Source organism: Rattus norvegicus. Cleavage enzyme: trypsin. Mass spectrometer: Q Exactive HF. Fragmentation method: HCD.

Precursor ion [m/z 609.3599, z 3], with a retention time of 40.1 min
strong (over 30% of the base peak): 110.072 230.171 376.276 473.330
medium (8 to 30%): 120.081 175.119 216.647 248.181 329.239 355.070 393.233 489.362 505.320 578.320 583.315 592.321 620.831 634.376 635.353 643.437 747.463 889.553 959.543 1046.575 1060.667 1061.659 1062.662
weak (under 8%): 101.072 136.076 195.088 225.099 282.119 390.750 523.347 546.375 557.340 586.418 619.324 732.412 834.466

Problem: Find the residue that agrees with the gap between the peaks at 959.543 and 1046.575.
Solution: The spacing comes out at 87.032. That corresponds to serine (S), residue mass 87.032.

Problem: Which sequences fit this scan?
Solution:
#1 (+229.16)-YIQIPDSHGIPK(+229.16) (prob. 99%)

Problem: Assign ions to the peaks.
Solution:
mz,ion
473.330,y2
110.072,H immonium
376.276,y1
230.171,whole tag
634.376,b3
620.831,b9^2+
747.463,b4
643.437,y4
959.543,b6
1046.575,b7
393.233,b1
592.321,b8^2+
583.315,b8-18^2+
136.076,Y immonium
390.750,y5^2+
225.099,internal SH
282.119,internal SHG
586.418,y3
101.072,Q immonium
195.088,internal HG

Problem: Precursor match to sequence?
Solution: m/z calculated: 609.3574. Resulting error: +4.1 ppm.

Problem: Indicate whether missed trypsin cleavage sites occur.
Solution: Zero missed sites.

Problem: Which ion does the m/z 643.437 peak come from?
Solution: mz=643.437; ion=y4; description=the last 4 residues (GIPK), charge 1+